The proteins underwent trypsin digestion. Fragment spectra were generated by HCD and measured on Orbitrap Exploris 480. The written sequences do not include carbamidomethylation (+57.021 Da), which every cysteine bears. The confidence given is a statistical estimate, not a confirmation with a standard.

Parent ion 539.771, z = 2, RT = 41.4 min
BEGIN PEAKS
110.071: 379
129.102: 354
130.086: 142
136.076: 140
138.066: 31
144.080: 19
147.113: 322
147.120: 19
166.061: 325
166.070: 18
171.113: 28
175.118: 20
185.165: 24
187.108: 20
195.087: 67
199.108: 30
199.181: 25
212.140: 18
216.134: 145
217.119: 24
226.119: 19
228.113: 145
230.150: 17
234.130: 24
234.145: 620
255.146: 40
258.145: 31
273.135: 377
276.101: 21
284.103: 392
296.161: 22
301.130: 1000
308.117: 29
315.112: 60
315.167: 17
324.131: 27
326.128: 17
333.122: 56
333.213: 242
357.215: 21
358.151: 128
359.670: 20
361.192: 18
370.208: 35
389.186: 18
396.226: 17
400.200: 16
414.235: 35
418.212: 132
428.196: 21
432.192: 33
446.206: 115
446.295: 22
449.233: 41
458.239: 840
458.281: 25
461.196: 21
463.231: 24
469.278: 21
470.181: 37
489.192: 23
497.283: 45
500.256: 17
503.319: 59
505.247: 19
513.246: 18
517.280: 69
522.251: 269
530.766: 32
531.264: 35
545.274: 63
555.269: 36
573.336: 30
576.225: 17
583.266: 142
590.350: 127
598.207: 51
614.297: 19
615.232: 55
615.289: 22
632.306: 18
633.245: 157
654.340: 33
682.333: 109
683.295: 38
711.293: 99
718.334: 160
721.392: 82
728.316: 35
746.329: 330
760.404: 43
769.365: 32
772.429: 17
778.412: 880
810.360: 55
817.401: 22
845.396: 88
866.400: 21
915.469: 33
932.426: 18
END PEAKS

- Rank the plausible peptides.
  1. YHGMSGIVSK (0.99)

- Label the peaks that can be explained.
  110.071 [Imm-H]; 129.102 [y1-H2O]; 130.086 [y1-NH3]; 136.076 [Imm-Y]; 147.113 [y1]; 171.113 [int. GI]; 187.108 [int. VS]; 195.087 [int. HG]; 216.134 [y2-H2O]; 217.119 [y2-NH3]; 234.145 [y2]; 258.145 [int. SGI]; 273.135 [a2]; 276.101 [int. GMS]; 301.130 [b2]; 308.117 [b6-H2O 2+]; 326.128 [int. HGM]; 333.122 [int. GMSG]; 333.213 [y3]; 357.215 [int. SGIV]; 358.151 [b3]; 389.186 [int. MSGI]; 446.295 [y4]; 449.233 [y9-H2O 2+]; 458.239 [y9 2+]; 461.196 [a4]; 489.192 [b4]; 503.319 [y5]; 530.766 [parent-H2O 2+]; 531.264 [parent-H2O 2+ 13C]; 576.225 [b5]; 590.350 [y6]; 615.232 [b6-H2O]; 633.245 [b6]; 718.334 [a7]; 721.392 [y7]; 728.316 [b7-H2O]; 746.329 [b7]; 760.404 [y8-H2O]; 778.412 [y8]; 817.401 [a8]; 845.396 [b8]; 915.469 [y9]; 932.426 [b9]

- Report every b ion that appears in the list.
  b2, b3, b4, b5, b6, b7, b8 and b9.